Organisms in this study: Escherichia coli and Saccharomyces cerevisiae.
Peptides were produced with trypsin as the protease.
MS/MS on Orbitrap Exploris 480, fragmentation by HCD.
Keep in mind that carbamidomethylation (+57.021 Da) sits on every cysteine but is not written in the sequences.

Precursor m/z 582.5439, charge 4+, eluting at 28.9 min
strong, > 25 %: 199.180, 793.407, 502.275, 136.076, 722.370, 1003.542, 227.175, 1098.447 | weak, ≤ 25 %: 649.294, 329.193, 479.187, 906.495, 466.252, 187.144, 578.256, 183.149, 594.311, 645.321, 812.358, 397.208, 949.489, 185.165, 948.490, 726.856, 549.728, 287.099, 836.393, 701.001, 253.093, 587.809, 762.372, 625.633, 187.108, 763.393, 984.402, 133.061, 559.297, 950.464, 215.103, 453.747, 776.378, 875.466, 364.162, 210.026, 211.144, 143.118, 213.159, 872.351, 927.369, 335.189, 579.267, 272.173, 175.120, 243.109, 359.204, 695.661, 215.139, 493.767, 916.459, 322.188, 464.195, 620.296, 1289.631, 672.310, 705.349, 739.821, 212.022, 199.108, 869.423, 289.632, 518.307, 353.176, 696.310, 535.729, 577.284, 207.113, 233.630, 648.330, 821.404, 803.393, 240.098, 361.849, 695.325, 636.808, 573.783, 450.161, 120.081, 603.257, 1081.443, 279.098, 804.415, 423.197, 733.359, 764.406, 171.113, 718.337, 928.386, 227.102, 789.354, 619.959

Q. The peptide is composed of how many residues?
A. It has 21 residues.

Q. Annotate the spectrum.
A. y1 (175.120) | y2 (272.173) | y3 (329.193) | y4 (466.252) | y4^2 (233.630) | y5 (594.311) | y6 (722.370) | y7 (793.407) | y7^2 (397.208) | y8 (906.495) | y8^2 (453.747) | y9 (1003.542) | y9^2 (502.275) | y9^3 (335.189) | y10^2 (559.297) | y11^2 (587.809) | y12 (1289.631) | y12^2 (645.321) | y13^2 (726.856) | y14^2 (762.372) | y16^2 (869.423) | y17^3 (625.633) | y19^3 (701.001) | b2 (227.175) | b6 (705.349) | b6^2 (353.176) | b7 (804.415) | b8 (875.466) | b10^2 (577.284) | b15^2 (803.393) | y7-17 (776.378) | y9-17^2 (493.767) | y12-17^2 (636.808) | y13-17^2 (718.337) | a2 (199.180) | internal VA-28 (143.118) | internal VA (171.113) | internal LP-28 (183.149) | internal DV-28 (187.108) | internal PE-28 (199.108) | internal LP (211.144) | internal DV (215.103) | internal PE (227.102) | internal HD (253.093) | internal YD (279.098) | internal DGN (287.099) | internal PEH (364.162) | internal HDVA (423.197) | internal YDGN (450.161) | internal PEHD (479.187) | internal PEHDV (578.256) | internal PEHDVA (649.294) | Y immonium (136.076)

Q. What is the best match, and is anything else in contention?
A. LLPEHDVAYDGNPLAQQHGPR
How sure: 99%
Other candidates: none found

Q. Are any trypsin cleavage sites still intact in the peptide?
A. There are none.

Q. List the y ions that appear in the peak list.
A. y1, y2, y3, y4, y5, y6, y7, y8, y9, y10, y11, y12, y13, y14, y16, y17 and y19.

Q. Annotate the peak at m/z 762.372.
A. The ion at m/z 762.372 is y14^2, corresponding to the last 14 residues (AYDGNPLAQQHGPR), charge 2+.

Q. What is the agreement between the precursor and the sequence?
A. +0.5 ppm, based on a calculated m/z of 582.5436.